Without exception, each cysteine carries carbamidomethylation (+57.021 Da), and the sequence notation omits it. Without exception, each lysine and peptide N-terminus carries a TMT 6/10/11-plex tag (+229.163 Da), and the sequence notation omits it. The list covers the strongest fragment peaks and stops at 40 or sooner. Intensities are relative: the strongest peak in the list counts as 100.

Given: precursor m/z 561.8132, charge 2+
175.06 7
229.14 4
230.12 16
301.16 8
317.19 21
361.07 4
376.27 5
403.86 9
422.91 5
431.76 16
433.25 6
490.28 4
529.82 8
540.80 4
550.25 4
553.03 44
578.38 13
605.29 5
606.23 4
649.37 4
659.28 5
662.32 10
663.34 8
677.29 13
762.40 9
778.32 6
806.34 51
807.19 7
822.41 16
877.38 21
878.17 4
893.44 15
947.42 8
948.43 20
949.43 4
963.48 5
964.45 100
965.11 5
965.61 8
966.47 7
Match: AYNVEAAR (firm)
Modified residues: only the fixed ones; Molecular formula: C46[13C]4H80N13[15N]O15; Calculated monoisotopic mass: 1121.6032 Da; Precursor mass error: +7.7 ppm; Share of listed intensity explained: 47%; Backbone bonds with an ion: 6 of 7; From protein: DNA-directed RNA polymerase subunit alpha (rpoA, P0A7Z6); Position in protein: 184-191; Neutral mass: 1121.612 Da
Fragment matches: y1+ (175.06) | y2-NH3+ (229.14) | b1+ (301.16) | y3+ (317.19) | a3+ (550.25) | precursor-H2O++ (553.03) | b3+ (578.38) | a4+ (649.37) | b4+ (677.29) | a5+ (778.32) | b5+ (806.34) | b5+ iso1 (807.19) | y7+ (822.41) | b6+ (877.38) | b7+ (948.43) | b7+ iso1 (949.43)

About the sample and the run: Organism: Escherichia coli. Conditions of this sample: strain: DH5-alpha; material: cell lysate digest; medium: LB broth. Protease for the digest: trypsin. Mass spectrometer: Orbitrap Fusion. Fragmentation method: CID. Fragments were measured at unit resolution, so match them within 0.5 m/z.